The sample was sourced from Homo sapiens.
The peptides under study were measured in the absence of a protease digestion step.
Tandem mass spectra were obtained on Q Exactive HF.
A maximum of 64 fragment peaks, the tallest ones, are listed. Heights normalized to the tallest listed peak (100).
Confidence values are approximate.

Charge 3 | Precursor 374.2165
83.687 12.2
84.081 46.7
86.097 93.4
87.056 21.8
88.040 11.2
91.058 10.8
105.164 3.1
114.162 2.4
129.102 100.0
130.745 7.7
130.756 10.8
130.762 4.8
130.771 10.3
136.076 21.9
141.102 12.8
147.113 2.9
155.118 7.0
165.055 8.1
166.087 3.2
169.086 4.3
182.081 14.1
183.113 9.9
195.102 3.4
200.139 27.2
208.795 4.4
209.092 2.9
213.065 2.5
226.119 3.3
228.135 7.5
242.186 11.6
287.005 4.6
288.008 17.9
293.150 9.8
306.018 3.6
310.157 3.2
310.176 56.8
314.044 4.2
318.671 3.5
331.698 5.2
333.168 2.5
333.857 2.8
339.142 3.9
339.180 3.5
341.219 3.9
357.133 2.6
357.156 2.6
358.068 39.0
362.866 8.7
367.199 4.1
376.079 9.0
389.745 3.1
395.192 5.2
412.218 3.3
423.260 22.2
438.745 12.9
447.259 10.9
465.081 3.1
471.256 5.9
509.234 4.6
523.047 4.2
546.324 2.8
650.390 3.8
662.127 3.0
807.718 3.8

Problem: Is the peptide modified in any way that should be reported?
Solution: No modification to report.

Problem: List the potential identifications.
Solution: NLDKNLIKY (firm)

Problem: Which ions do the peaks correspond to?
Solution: y1 at 182.081 | y2 at 310.176 | y3 at 423.260 | y5 at 650.390 | y6^2 at 389.745 | y7^2 at 447.259 | b2 at 228.135 | b4 at 471.256 | b5^2 at 293.150 | y7-NH3^2 at 438.745 | a1 at 87.056 | a2 at 200.139 | internal IK at 242.186 | internal NLI at 341.219 | immonium K-NH3 at 84.081 | immonium L/I at 86.097 | immonium D at 88.040 | immonium Y at 136.076

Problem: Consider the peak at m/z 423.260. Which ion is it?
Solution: The ion y3 accounts for m/z 423.260: the last 3 residues (IKY), charge 1+.

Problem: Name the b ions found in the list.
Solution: b2, b4 and b5.

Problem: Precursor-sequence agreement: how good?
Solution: The m/z should be 374.2169 in theory, so the error is -1.0 ppm.